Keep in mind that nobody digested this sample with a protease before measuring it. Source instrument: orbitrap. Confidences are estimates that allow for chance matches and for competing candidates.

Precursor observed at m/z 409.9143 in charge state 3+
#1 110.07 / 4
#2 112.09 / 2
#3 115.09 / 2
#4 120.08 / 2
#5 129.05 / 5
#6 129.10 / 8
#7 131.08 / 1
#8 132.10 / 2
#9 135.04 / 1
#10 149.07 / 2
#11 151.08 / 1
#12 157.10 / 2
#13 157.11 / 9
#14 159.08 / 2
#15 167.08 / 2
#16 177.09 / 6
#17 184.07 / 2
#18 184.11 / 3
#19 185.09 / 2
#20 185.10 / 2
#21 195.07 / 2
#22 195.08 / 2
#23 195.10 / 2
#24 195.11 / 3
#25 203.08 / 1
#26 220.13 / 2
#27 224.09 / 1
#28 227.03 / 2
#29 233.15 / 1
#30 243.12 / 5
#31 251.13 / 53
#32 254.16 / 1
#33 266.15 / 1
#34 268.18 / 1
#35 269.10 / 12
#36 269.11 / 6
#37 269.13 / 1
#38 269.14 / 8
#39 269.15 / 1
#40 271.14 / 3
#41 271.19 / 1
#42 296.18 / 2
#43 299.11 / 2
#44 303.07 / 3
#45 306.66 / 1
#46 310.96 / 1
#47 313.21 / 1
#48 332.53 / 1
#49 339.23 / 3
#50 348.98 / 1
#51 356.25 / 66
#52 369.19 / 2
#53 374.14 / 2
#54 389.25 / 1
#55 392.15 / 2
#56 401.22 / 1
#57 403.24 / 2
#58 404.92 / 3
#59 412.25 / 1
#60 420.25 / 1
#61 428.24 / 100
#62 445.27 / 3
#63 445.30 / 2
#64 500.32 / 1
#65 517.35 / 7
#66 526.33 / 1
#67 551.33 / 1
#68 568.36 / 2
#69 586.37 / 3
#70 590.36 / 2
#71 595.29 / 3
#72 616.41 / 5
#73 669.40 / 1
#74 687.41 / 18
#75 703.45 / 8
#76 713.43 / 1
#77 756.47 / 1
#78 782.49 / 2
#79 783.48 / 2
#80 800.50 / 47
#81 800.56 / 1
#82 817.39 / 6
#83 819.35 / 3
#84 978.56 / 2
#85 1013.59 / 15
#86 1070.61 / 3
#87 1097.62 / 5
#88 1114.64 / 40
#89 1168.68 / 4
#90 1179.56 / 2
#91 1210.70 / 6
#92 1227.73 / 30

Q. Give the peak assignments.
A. 112.09 immonium R-NH3, 132.10 y(1), 157.11 b(2)++, 233.15 y(2), 296.18 b(2)-NH3, 306.66 b(5)++, 313.21 b(2), 369.19 RDP internal, 389.25 y(3), 412.25 PSVK internal, 420.25 b(7)++, 428.24 b(3), 500.32 y(4)-NH3, 517.35 y(4), 568.36 PSVKR internal, 595.29 b(5)-NH3, 616.41 y(5), 669.40 PSVKRT internal, 703.45 y(6), 782.49 y(7)-H2O, 783.48 y(7)-NH3, 800.50 y(7), 978.56 b(8)-NH3, 1227.73 precursor

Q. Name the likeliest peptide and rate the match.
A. RRDPSVKRTL
Reliability: secure

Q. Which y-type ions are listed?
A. y1, y2, y3, y4, y5, y6 and y7.

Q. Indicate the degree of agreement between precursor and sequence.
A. m/z (calc) = 409.9142; error = +0.3 ppm.

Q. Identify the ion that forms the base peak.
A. Ion: b(3). m/z: 428.24. Corresponds to the first 3 residues (RRD), charge 1+.